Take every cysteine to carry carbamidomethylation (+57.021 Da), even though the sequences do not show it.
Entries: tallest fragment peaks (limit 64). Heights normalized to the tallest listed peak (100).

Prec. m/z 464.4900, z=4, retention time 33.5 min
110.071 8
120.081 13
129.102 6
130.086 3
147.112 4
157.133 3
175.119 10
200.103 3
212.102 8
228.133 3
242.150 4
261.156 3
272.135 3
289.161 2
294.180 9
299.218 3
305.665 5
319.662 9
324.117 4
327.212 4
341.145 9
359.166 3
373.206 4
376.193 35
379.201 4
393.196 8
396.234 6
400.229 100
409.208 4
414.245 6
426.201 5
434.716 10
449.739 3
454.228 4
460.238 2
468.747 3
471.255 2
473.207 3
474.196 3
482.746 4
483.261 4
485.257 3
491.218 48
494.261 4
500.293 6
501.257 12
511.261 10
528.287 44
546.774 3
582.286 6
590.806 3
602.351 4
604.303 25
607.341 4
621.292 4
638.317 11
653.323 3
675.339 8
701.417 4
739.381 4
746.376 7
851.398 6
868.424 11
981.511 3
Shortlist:
1. RGLSNPNELQAAIDSNR (0.99)
Modified residues: none
Molecular formula: C75H127N27O28
Monoisotopic mass: 1853.9344 Da
Backbone bonds with an ion: 13 of 16
Taxon: Homo sapiens
Residues whose order the peaks leave open: R1-L3, P6-N7
Peaks accounted for: 491.22 [y4] | 528.29 [b5] | 376.19 [y3] | 604.30 [y5] | 868.42 [b8] | 175.12 [y1] | 511.26 [b5-NH3] | 434.72 [b8²⁺] | 341.15 [internal PNE] | 212.10 [internal NP] | 675.34 [y6] | 746.38 [y7] | 851.40 [b8-NH3] | 582.29 [b11-NH3²⁺] | 396.23 [b4-H2O] | 500.29 [a5] | 414.25 [b4] | 426.20 [b8-NH3²⁺] | 327.21 [b3] | 454.23 [internal PNEL] | 494.26 [y9²⁺] | 482.75 [b9-NH3²⁺] | 739.38 [b7] | 242.15 [internal LQ] | 485.26 [y9-H2O²⁺] | 546.77 [b10-NH3²⁺] | 299.22 [a3] | 653.32 [internal PNELQA] | 981.51 [b9] | 590.81 [b11²⁺] | 272.14 [y2-NH3] | 473.21 [y4-H2O] | 359.17 [y3-NH3] | 474.20 [y4-NH3] | 200.10 [internal QA] | 289.16 [y2] | 460.24 [precursor-NH3⁴⁺]

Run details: This sample is of Homo sapiens origin. The enzyme used for digestion was trypsin. The fragments were produced by HCD.